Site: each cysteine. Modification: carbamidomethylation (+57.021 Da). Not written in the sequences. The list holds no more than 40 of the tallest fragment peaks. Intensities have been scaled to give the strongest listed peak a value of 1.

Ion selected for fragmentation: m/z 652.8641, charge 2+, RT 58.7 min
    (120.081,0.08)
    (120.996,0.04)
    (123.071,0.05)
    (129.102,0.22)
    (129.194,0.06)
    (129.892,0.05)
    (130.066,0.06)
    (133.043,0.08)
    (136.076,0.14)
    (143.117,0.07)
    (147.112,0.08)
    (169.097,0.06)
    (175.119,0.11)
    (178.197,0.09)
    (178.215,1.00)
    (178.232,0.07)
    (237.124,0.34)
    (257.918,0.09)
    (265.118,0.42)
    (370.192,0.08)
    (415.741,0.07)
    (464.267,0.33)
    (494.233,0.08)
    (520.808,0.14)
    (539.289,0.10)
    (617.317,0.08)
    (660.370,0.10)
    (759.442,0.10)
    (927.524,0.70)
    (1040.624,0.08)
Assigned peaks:
m/z 175.119: y1 +R
m/z 660.370: y5
m/z 759.442: y6 +V
m/z 415.741: y7^2 +A
m/z 927.524: y8 +P
m/z 464.267: y8^2
m/z 1040.624: y9 +L
m/z 520.808: y9^2
m/z 265.118: b2 +TY
m/z 237.124: a2
m/z 169.097: PA internal
m/z 136.076: Y immonium
Candidate: TYLPAVDEKLR, 0.99
Modifications: none
Calculated mass: 1303.7136 Da
Mass error: +0.0 ppm
Measured neutral mass: 1303.714 Da
Residues whose order the peaks leave open: T1-Y2, D7-L10

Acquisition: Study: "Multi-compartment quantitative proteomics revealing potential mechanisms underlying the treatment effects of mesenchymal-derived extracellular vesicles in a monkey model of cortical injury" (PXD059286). The sample material stems from Macaca mulatta. Experimental condition: material: depleted plasma; health: cortical injury of primary motor cortex; time: 14 days after injury (before second infusion). Enzymatic digestion was performed using trypsin. Acquisition details: instrument Orbitrap Fusion Lumos, fragmentation HCD.